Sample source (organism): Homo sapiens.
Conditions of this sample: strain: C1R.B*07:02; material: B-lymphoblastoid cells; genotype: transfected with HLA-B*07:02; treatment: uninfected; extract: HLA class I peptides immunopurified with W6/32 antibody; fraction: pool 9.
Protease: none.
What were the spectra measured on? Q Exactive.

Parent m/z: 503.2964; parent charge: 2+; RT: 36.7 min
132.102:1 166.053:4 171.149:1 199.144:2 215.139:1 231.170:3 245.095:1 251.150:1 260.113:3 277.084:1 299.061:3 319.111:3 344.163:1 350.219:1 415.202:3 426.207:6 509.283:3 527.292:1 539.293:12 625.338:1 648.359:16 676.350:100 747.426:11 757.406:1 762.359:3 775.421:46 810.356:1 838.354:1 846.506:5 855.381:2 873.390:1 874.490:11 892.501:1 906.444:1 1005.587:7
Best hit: RPGDLHVVL, probability 0.99
Molecular formula: C45H76N14O12
Theoretical neutral mass: 1004.5767 Da
Share of listed intensity explained: 83%
Backbone bonds with an ion: 5 of 8
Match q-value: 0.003
Protein match: Pre-rRNA-processing protein TSR1 homolog (TSR1, Q2NL82)
Taxon: Homo sapiens
Neutral mass: 1004.578 Da
Fragment annotation: 676.350 is b6, 775.421 is b7, 648.359 is a6, 539.293 is b5, 747.426 is a7, 874.490 is b8, 1005.587 is prec, 426.207 is b4, 231.170 is y2, 199.144 is internal-VV, 171.149 is internal-VV-CO, 350.219 is internal-LHV, 251.150 is internal-LH, 132.102 is y1, 757.406 is b7-H2O